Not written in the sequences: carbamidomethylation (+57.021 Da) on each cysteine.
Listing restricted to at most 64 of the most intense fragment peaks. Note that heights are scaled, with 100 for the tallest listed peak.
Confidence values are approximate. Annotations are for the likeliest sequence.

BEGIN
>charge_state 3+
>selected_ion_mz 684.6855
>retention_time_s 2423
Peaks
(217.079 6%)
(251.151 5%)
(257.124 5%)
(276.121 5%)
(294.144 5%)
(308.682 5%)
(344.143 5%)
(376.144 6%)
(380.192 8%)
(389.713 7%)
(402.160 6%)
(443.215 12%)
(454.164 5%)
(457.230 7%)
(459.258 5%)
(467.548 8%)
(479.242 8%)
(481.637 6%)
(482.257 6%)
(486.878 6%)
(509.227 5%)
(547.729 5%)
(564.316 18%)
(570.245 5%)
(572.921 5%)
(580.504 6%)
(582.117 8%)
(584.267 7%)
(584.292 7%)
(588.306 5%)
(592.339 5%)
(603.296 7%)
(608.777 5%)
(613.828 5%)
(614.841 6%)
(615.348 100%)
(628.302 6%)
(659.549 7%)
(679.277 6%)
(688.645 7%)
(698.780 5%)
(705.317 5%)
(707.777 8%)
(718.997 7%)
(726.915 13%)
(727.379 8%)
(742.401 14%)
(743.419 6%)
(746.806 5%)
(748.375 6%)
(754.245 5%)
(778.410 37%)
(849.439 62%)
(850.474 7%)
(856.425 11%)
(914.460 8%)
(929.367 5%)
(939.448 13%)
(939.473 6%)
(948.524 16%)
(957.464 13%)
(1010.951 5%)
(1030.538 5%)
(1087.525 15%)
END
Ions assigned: 615.348 -> y5, 778.410 -> y6 +Y, 389.713 -> y6++, 849.439 -> y7 +A, 948.524 -> y8 +V, 251.151 -> b2 +IH, 380.192 -> b3 +E, 564.316 -> b5 +AI, 727.379 -> b6 +Y, 856.425 -> b7 +E, 957.464 -> b8 +T, 479.242 -> b8++, 939.473 -> b16++, 939.448 -> b8-H2O
Candidate: IHEAIYETFVAYPLETR
Chance of being right: 99%
Modifications: none
Elemental formula: C96H142N22O28
Monoisotopic mass: 2051.0364 Da
Precursor mass error: -0.8 ppm
Bonds covered: 11 of 16
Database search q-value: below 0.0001
Measured neutral mass: 2051.035 Da
Order not fixed by the main ion series: I1-H2, A4-I5, P13-T16

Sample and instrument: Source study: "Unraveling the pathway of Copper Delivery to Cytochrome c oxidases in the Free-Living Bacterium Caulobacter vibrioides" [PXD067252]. Species sampled: Caulobacter vibrioides NA1000. Protease used: trypsin. The spectra were recorded on timsTOF Pro.